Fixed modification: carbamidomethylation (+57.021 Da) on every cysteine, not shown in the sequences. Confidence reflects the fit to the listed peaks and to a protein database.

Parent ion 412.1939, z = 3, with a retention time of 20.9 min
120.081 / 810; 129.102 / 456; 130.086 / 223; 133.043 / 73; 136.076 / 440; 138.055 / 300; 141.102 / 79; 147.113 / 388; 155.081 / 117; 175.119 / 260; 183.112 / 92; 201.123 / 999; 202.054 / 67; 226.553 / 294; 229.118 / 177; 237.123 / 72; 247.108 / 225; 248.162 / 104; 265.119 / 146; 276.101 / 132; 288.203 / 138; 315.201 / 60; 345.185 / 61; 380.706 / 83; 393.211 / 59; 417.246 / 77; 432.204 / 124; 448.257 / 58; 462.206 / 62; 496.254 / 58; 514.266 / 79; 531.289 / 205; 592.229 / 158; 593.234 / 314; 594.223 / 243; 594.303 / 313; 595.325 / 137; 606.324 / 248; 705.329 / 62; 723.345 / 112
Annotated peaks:
m/z 120.081: immonium F
m/z 129.102: y_1-H2O+
m/z 130.086: y_1-NH3+
m/z 133.043: immonium C(cam)
m/z 147.113: y_1+
m/z 201.123: y_2-NH3+
m/z 315.201: y_3+
m/z 462.206: y_8-NH3++
Best hit: FFQEHCAPAK [weak]
Neutral mass: 1233.560 Da

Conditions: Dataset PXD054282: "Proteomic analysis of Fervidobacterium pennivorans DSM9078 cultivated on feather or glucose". The sample analysed here came from Fervidobacterium pennivorans DSM 9078. Sample details: strain: DSM 9078; genome: CP003260. Protein cleavage by trypsin. Instrument used: Orbitrap Exploris 480.